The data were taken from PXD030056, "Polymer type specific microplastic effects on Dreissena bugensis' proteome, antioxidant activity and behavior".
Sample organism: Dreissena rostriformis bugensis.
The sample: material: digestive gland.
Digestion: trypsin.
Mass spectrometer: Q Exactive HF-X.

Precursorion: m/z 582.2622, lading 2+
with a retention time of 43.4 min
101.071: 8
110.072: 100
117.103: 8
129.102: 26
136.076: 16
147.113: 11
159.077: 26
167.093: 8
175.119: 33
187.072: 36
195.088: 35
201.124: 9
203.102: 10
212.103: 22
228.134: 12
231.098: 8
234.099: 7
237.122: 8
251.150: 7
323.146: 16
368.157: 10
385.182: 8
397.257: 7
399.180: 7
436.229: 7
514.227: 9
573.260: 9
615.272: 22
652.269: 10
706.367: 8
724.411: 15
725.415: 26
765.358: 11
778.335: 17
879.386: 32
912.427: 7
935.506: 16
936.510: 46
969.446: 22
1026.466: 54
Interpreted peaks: -
Possible peptides: no confident match
Neutral mass: 1162.510 Da